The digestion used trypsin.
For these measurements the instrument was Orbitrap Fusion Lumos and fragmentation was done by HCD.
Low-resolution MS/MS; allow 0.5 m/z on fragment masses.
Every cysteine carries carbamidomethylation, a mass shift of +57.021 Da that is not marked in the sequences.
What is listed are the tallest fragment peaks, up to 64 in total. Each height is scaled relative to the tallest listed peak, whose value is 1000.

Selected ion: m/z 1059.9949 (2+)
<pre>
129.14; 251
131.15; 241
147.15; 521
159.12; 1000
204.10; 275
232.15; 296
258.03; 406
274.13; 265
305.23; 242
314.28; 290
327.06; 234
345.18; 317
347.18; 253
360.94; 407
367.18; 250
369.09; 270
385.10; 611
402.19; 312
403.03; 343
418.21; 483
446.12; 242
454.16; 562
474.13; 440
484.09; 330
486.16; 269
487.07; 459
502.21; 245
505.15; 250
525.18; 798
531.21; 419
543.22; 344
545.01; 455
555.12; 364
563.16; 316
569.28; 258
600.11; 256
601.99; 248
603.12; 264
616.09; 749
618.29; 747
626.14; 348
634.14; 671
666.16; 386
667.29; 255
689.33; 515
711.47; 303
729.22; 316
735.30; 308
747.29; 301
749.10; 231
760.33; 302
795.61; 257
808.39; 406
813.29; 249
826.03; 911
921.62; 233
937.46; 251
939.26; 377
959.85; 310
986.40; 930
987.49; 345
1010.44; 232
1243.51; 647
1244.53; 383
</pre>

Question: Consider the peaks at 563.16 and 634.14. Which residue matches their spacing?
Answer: It works out to 70.98, which fits alanine (A) (residue mass 71.04).

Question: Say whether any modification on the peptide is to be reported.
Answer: No modifications to list.

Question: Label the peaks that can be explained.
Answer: 147.15 -> y1 +K | 305.23 -> y3 +AS | 418.21 -> y4 +L | 531.21 -> y5 +L | 618.29 -> y6 +S | 689.33 -> y7 +A | 760.33 -> y8 +A | 986.40 -> y10 +PE | 1243.51 -> y12 +PC | 403.03 -> b3 +ESW | 563.16 -> b4 +C | 634.14 -> b5 +A | 747.29 -> b6 +I | 385.10 -> b3-H2O | 545.01 -> b4-H2O | 616.09 -> b5-H2O | 729.22 -> b6-H2O | 159.12 -> imm W | 987.49 -> y10 iso1 | 1244.53 -> y12 iso1

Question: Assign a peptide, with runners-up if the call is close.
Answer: ESWCAIEPCPEAASLLASK
Match probability: 99%